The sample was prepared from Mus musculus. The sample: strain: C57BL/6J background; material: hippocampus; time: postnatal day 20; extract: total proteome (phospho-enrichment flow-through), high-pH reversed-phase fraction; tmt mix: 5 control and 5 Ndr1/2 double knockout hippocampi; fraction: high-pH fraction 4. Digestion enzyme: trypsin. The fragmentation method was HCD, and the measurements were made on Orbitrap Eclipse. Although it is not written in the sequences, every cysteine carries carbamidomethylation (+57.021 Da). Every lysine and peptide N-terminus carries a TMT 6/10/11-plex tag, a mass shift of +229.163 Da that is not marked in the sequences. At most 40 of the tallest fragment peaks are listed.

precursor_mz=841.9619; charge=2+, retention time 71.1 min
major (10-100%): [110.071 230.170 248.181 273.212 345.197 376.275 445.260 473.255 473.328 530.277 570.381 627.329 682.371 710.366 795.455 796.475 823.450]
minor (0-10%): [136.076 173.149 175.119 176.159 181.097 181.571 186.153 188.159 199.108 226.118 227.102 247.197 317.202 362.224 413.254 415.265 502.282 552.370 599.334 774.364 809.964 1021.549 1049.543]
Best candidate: DQGPM[Oxidation]LPEPPK, 99%
Modified residues: oxidation on M5 | Chemical formula: C69[13C]8H125N15[15N]2O22S | Calculated monoisotopic mass: 1681.9115 Da | Cleavages seen: 9 of 10 | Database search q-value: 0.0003 | Measured neutral mass: 1681.909 Da | Order not fixed by the main ion series: P7-E8
Peak labels:
376.28	y1
473.33	y2
570.38	y3
796.48	y5
345.20	b1
473.26	b2
530.28	b3
627.33	b4
774.36	b5
552.37	y3-H2O
710.37	b5-CH4SO
823.45	b6-CH4SO
1049.54	b8-CH4SO
317.20	a1
445.26	a2
502.28	a3
599.33	a4
809.96	precursor-CH4SO++
199.11	internal-PE-CO
227.10	internal-PE
230.17	intact tag